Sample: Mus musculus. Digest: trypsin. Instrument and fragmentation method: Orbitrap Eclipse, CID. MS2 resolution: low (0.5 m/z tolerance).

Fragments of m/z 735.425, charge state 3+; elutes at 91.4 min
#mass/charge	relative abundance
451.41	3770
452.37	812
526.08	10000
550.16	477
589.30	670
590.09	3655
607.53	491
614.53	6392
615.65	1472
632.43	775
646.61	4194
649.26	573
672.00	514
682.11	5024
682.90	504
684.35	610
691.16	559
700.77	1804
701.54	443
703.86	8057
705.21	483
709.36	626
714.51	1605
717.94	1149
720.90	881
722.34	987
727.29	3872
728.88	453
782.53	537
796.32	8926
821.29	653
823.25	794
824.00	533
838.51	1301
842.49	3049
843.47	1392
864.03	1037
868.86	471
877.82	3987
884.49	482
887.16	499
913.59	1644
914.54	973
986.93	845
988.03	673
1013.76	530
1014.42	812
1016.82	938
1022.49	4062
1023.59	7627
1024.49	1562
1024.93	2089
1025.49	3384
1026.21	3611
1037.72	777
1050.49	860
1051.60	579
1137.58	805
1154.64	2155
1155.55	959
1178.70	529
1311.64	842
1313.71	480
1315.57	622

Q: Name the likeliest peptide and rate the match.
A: [+304.2071]-RYITPDQLADLYK[+304.2071] [very strong, 99%]

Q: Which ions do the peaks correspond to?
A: y1+ (451.41); y2+ (614.53); y3+ (727.29); y4+ (842.49); y5+ (913.59); y7+ (1154.64); b4+ (838.51); b6+ (1050.49); b6++ (526.08); b7+ (1178.70); b7++ (590.09); b8++ (646.61); b9++ (682.11); b11++ (796.32); b12++ (877.82); y7-NH3+ (1137.58); y1+ isotope (452.37); y2+ isotope (615.65); y4+ isotope (843.47); y5+ isotope (914.54); b6+ isotope (1051.60); y7+ isotope (1155.55)

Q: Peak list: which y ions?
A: y1, y2, y3, y4, y5 and y7.

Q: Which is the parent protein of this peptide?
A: Alpha-enolase (Eno1, P17182), residues 269 to 281.